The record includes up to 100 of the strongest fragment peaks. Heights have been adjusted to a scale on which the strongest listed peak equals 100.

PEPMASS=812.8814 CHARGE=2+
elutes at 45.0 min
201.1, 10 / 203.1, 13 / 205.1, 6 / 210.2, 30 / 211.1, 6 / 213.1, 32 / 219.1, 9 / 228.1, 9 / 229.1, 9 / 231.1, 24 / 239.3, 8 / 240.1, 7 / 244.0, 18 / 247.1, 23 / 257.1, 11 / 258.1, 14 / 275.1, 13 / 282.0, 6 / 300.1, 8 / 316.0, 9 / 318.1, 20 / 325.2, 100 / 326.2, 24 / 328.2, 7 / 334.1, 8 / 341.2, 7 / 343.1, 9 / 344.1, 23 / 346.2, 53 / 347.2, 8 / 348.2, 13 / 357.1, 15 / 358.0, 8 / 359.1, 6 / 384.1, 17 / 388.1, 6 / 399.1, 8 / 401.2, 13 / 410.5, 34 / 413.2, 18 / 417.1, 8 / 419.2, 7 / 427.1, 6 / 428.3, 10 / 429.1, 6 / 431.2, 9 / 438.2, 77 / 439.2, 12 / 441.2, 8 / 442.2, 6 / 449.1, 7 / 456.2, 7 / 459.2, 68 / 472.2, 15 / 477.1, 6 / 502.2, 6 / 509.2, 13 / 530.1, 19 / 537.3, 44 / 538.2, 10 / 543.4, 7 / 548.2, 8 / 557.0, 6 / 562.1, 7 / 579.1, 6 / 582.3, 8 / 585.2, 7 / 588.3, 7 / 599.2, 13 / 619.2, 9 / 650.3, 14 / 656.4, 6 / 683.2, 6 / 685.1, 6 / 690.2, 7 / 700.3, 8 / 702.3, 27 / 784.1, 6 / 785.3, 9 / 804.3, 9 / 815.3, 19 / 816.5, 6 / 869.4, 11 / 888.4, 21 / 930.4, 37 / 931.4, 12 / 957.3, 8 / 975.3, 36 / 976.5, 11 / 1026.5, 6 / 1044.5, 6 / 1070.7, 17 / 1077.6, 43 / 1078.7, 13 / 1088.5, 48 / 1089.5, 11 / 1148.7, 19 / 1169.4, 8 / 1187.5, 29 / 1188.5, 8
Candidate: ETMDAFDINEIAQK (about even, 50%); or ETMDAFDINELAQK (about even, 50%)
These differ only by I and L, which have the same mass.
Marked peaks under the best match:
275.1  y2
346.2  y3
459.2  y4
588.3  y5
702.3  y6
815.3  y7
930.4  y8
1077.6  y9
1148.7  y10
231.1  b2
477.1  b4
548.2  b5
257.1  y2-18
258.1  y2-17
328.2  y3-18
441.2  y4-18
213.1  b2-18
344.1  b3-18
530.1  b5-18
203.1  a2
334.1  a3
449.1  a4
816.5  y7 13C
931.4  y8 13C
1078.7  y9 13C

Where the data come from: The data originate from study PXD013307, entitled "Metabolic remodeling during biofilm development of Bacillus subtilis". The sample originates from Bacillus subtilis subsp. subtilis NCIB 3610 = ATCC 6051 = DSM 10. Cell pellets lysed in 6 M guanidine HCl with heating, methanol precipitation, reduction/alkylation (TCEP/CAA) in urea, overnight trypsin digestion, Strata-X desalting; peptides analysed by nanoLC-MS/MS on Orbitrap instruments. Sample conditions: strain: NCIB 3610; material: pellicle biofilm cells; time: 32 h. Protein digestion was performed with trypsin. Acquired with HCD fragmentation. Low-resolution MS/MS; allow 0.5 m/z on fragment masses.